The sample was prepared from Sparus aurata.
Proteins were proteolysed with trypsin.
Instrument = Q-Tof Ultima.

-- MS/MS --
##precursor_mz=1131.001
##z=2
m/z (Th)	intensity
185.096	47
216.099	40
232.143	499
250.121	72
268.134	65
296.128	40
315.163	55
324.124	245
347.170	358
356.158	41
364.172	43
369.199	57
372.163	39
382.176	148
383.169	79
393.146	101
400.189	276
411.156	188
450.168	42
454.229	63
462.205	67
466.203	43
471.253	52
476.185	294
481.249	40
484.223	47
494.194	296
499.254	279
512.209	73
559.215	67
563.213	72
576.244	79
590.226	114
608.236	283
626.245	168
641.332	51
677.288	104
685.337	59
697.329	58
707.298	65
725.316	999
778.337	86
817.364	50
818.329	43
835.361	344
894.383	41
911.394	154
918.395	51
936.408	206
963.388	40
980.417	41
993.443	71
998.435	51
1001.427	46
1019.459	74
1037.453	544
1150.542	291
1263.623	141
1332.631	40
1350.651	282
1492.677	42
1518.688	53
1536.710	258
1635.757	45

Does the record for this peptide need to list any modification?
Yes: cyclisation to pyroglutamate on the N-terminus.

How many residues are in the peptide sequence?
The peptide has 21 residues.

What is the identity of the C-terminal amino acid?
That is arginine (R).

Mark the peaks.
{"725.32": "b7", "1037.45": "y10", "232.14": "y2", "347.17": "y3", "835.36": "y8", "494.19": "b5-H2O", "1150.54": "y11", "608.24": "b6-H2O", "1350.65": "y13", "499.25": "internal PSTNV", "400.19": "internal PSTN", "324.12": "b3", "936.41": "y9", "411.16": "b4", "626.25": "b6", "911.39": "b8", "1263.62": "y12", "677.29": "y6", "393.15": "b4-H2O", "778.34": "y7", "576.24": "y5", "1019.46": "y10-H2O", "512.21": "b5", "462.21": "y4", "559.22": "y5-NH3", "707.30": "b7-H2O", "685.34": "internal PSTNVW", "918.40": "y9-H2O", "998.44": "b9", "818.33": "y8-NH3", "980.42": "b9-H2O", "1332.63": "y13-H2O", "216.10": "internal TN", "296.13": "a3"}

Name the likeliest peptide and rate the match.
{"(pyro)-QDPSTNVWSLITTGTTNDDGR": "very high, 99%"}

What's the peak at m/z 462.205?
The ion y4 gives the peak at m/z 462.205; it corresponds to the last 4 residues (DDGR), charge 1+.